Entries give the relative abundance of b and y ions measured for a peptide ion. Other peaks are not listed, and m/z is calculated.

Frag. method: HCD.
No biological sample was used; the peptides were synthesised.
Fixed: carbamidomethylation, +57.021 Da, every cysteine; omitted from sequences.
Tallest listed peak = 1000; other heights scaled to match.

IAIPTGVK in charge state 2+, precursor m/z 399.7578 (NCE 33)
147.113:90 = y1,
185.128:340 = b2,
246.181:30 = y2,
251.155:50 = y5^2,
303.203:150 = y3,
404.250:130 = y4,
501.303:1000 = y5,
614.387:230 = y6,
685.424:230 = y7

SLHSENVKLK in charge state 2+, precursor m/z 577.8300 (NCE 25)
147.113:180 = y1,
201.123:30 = b2,
260.197:130 = y2,
338.182:210 = b3,
388.292:40 = y3,
425.214:30 = b4,
477.772:1000 = y8^2,
504.777:80 = b9^2,
534.314:50 = y9^2,
554.257:50 = b5,
601.403:30 = y5,
668.300:20 = b6,
730.446:40 = y6,
767.368:120 = b7,
817.478:360 = y7,
895.463:90 = b8,
954.537:110 = y8,
1008.547:70 = b9

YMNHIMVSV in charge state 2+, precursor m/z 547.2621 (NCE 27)
118.086:280 = y1,
205.118:1000 = y2,
295.111:20 = b2,
304.187:60 = y3,
330.152:10 = b5^2,
395.672:60 = b6^2,
435.227:10 = y4,
445.207:50 = b7^2,
488.723:100 = b8^2,
546.213:110 = b4,
659.297:320 = b5,
790.337:610 = b6,
799.413:50 = y7,
889.406:720 = b7,
930.454:20 = y8,
976.438:230 = b8

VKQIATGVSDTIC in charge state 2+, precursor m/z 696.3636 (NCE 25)
179.048:1000 = y1,
228.171:50 = b2,
292.133:180 = y2,
356.229:30 = b3,
393.180:30 = y3,
469.313:90 = b4,
500.277:20 = b10^2,
508.207:20 = y4,
540.350:130 = b5,
550.801:150 = b11^2,
595.239:110 = y5,
607.343:40 = b12^2,
641.398:90 = b6,
694.308:10 = y6,
698.420:20 = b7,
751.329:60 = y7,
797.488:150 = b8,
852.377:90 = y8,
884.520:30 = b9,
923.414:60 = y9,
999.547:40 = b10,
1100.595:150 = b11,
1164.557:10 = y11,
1213.679:260 = b12

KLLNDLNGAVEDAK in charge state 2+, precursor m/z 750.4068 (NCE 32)
147.113:545 = y1,
218.150:1000 = y2,
242.186:212 = b2,
333.177:364 = y3,
355.270:273 = b3,
434.748:61 = b8^2,
462.219:455 = y4,
469.313:30 = b4,
470.267:61 = b9^2,
561.288:303 = y5,
584.340:212 = b5,
632.325:121 = y6,
689.346:424 = y7,
697.424:121 = b6,
803.389:545 = y8,
811.467:91 = b7,
868.489:91 = b8,
916.473:394 = y9,
939.526:333 = b9,
1031.500:303 = y10,
1038.594:212 = b10,
1145.543:576 = y11,
1167.637:91 = b11,
1258.627:697 = y12,
1282.664:303 = b12,
1353.701:91 = b13,
1371.711:333 = y13

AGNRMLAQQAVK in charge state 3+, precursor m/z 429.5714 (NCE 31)
129.066:296 = b2,
147.113:444 = y1,
243.109:74 = b3,
246.181:259 = y2,
265.629:74 = b5^2,
317.218:259 = y3,
399.210:444 = b4,
421.719:148 = b8^2,
445.277:296 = y4,
530.250:556 = b5,
573.336:370 = y5,
579.824:222 = y10^2,
608.335:1000 = y11^2,
643.334:519 = b6,
644.373:667 = y6,
714.372:333 = b7,
757.457:148 = y7,
842.430:148 = b8